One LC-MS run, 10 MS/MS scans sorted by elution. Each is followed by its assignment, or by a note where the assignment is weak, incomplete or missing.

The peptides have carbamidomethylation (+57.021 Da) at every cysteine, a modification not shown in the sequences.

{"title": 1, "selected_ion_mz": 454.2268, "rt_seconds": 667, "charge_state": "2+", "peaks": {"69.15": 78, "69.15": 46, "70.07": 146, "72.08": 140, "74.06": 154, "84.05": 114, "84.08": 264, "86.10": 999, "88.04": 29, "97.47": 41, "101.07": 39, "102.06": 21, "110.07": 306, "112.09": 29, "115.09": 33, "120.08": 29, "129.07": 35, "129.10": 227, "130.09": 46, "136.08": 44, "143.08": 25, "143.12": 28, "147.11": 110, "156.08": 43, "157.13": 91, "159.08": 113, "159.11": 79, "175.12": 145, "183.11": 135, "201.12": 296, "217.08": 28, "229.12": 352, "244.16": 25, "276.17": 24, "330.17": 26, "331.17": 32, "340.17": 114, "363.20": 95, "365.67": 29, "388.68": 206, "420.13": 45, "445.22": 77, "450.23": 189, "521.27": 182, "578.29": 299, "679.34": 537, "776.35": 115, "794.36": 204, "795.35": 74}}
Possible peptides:
* LDTGASSTR | 0.90
* LDTGASTSR | 0.10
PTMs: none; Order not shown by the fragments: none
What each peak is for the leading candidate: 175.12 [y1] | 276.17 [y2] | 363.20 [y3] | 450.23 [y4] | 521.27 [y5] | 578.29 [y6] | 679.34 [y7] | 340.17 [y7++] | 794.36 [y8] | 229.12 [b2] | 330.17 [b3] | 331.17 [y7-H2O++] | 776.35 [y8-H2O] | 388.68 [y8-H2O++] | 201.12 [a2] | 445.22 [precursor-H2O++] | 101.07 [int GA-CO] | 129.07 [int GA] | 159.08 [int TG] | 217.08 [int DT] | 74.06 [T immonium] | 86.10 [L/I immonium] | 88.04 [D immonium] | 112.09 [R-NH3 immonium]

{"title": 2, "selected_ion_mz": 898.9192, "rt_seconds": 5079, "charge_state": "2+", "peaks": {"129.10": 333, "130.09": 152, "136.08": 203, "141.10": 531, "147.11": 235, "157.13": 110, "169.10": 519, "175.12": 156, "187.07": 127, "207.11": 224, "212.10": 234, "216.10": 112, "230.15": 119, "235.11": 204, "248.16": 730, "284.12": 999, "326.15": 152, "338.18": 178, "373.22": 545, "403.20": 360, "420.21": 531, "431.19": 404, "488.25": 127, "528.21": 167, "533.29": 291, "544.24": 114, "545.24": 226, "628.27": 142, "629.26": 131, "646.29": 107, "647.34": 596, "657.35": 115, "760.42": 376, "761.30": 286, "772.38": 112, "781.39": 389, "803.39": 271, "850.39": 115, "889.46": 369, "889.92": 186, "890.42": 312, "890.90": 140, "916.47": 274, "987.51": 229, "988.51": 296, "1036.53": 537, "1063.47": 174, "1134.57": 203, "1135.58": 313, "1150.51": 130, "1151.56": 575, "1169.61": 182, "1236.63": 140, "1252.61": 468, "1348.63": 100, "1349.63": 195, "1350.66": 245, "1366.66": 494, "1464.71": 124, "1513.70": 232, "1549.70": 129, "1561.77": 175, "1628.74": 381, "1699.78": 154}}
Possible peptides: unidentified

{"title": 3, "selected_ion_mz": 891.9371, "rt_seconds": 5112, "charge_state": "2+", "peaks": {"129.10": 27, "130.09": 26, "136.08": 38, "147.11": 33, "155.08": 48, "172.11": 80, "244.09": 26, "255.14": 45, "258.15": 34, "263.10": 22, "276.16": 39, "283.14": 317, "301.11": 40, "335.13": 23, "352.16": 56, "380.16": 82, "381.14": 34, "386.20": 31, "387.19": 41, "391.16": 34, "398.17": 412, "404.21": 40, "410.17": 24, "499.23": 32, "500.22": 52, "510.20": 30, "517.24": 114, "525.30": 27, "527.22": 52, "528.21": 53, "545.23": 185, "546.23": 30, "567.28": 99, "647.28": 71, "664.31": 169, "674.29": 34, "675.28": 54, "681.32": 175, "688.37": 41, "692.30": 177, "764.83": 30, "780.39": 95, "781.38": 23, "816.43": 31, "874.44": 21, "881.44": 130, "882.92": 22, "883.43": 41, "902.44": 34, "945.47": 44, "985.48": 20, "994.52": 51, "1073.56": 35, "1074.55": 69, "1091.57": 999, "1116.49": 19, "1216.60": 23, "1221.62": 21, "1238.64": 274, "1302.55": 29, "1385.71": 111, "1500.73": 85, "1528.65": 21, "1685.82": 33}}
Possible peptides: not identified

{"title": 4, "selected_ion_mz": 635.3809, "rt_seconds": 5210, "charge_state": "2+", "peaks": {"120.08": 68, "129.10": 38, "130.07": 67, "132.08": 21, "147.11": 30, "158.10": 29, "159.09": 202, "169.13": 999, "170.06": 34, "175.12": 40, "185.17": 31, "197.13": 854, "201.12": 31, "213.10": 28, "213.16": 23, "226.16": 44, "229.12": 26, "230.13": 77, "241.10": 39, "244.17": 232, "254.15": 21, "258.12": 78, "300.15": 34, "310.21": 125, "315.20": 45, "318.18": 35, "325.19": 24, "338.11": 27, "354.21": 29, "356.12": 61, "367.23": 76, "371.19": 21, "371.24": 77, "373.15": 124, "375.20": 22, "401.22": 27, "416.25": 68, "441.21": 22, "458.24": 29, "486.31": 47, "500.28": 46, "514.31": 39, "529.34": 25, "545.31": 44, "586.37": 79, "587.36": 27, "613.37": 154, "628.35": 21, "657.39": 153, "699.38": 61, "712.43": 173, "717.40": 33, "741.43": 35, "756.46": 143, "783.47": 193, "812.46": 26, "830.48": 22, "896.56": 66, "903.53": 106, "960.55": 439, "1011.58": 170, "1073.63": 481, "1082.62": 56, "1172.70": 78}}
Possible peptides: not identified

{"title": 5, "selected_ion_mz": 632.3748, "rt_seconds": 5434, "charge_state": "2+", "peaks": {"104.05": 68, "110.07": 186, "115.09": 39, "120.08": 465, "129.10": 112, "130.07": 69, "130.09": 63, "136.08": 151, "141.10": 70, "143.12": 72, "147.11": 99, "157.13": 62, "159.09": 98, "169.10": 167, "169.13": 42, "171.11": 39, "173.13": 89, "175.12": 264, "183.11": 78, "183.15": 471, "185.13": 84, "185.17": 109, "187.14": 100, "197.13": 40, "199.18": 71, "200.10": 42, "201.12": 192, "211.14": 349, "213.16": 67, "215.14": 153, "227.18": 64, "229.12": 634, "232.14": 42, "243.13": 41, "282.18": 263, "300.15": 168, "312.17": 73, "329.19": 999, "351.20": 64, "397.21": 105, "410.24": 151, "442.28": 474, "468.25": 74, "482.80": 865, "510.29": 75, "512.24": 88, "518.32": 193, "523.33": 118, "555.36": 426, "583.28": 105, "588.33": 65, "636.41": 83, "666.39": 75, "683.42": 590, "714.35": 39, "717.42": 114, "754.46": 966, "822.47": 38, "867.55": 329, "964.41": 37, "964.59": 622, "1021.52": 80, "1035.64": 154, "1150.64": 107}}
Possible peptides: no confident match

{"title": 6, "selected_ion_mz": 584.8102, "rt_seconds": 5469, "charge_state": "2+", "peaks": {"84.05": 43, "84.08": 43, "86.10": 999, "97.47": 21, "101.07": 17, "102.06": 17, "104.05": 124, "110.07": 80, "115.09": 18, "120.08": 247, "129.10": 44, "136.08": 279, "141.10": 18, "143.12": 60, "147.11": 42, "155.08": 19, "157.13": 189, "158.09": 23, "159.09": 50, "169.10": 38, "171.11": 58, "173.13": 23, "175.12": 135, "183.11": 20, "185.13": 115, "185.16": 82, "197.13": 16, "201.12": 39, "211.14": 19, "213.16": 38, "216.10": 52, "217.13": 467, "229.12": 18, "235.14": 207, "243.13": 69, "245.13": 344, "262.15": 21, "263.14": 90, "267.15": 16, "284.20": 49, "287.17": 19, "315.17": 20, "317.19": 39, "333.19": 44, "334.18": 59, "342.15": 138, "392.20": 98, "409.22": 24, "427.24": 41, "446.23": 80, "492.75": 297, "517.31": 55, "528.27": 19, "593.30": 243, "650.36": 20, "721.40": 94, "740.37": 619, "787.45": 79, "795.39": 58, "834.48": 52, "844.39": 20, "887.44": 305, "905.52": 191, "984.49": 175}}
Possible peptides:
* LAPFFFEAAR | 0.98
PTMs: none; Order not shown by the fragments: F6-E7
What each peak is: 175.12 [y1] | 317.19 [y3] | 593.30 [y5] | 740.37 [y6] | 887.44 [y7] | 984.49 [y8] | 492.75 [y8++] | 528.27 [y9++] | 185.13 [b2] | 158.09 [y1-NH3] | 157.13 [a2] | 141.10 [int AP-CO] | 169.10 [int AP] | 217.13 [int PF-CO] | 245.13 [int PF] | 392.20 [int PFF] | 84.05 [E-H2O immonium] | 86.10 [L/I immonium] | 102.06 [E immonium] | 120.08 [F immonium]
Likely interfering peptide: YVALAQLFSR (2+), giving 262.15 [y2] | 263.14 [b2] | 334.18 [b3] | 650.36 [y5] | 721.40 [y6] | 834.48 [y7] | 905.52 [y8]

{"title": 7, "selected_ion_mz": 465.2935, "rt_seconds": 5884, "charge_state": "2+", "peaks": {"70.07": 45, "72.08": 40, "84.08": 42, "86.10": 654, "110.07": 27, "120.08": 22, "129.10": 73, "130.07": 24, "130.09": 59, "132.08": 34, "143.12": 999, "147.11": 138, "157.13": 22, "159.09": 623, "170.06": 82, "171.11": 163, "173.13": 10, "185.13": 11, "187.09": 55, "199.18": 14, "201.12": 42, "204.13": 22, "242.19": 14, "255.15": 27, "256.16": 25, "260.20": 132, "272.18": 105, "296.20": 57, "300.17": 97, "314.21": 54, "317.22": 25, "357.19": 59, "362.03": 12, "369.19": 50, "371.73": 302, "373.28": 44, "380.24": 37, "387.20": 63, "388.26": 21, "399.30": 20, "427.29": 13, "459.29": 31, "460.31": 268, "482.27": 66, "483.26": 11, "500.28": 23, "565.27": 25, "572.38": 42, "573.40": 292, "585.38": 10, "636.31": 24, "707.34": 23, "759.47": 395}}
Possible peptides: none found

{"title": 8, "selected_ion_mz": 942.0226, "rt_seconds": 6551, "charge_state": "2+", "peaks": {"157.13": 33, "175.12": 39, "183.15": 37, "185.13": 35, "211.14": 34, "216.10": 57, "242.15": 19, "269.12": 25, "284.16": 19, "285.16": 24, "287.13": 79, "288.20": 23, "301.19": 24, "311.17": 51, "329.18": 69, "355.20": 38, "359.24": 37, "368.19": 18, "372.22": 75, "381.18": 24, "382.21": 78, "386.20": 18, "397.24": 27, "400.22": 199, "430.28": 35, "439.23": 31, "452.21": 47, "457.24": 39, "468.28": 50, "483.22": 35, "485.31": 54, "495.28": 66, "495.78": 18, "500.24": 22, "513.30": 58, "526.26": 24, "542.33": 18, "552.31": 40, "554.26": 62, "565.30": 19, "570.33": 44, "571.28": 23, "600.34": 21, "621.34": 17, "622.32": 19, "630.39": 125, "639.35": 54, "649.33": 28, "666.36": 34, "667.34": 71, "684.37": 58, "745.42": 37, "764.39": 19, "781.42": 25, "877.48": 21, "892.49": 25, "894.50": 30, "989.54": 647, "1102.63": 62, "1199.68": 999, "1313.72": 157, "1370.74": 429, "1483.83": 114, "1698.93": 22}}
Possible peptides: no reliable match

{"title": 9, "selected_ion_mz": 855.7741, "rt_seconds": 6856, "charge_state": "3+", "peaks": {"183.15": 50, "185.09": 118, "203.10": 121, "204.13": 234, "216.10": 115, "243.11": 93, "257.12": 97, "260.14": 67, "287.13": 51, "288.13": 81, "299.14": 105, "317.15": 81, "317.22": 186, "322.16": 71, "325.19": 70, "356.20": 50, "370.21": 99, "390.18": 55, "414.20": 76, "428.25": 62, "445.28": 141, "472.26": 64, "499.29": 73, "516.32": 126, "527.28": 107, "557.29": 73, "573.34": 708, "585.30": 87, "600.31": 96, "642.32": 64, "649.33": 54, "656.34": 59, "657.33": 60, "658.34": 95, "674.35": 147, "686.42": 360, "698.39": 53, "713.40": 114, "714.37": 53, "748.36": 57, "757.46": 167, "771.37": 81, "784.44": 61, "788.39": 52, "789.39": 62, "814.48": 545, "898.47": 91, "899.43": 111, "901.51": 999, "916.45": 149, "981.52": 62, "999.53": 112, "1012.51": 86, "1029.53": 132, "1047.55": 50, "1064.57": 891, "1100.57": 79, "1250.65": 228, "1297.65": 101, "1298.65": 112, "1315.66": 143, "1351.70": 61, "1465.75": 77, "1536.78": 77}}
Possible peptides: no reliable match

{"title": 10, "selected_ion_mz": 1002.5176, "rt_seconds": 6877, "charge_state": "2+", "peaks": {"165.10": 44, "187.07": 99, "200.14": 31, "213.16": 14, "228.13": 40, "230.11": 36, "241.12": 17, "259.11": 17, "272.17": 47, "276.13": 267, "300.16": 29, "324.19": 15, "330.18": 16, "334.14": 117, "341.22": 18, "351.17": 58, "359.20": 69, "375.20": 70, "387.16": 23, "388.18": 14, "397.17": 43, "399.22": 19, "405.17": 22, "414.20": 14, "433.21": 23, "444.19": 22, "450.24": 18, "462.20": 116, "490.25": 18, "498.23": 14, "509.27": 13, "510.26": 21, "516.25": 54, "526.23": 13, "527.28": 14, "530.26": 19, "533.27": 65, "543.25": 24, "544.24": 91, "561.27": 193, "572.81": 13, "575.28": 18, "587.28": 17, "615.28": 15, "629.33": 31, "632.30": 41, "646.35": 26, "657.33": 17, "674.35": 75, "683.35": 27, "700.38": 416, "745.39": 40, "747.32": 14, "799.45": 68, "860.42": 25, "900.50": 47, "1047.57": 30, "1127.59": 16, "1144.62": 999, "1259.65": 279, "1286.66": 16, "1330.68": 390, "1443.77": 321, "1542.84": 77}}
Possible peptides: unassigned

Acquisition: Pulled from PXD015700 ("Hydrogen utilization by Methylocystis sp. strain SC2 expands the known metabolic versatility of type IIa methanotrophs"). Organism(s): Methylocystis hydrogenophila. The sample: strain: SC2; material: cells. Peptides were produced with trypsin as the protease. Source instrument: Q Exactive.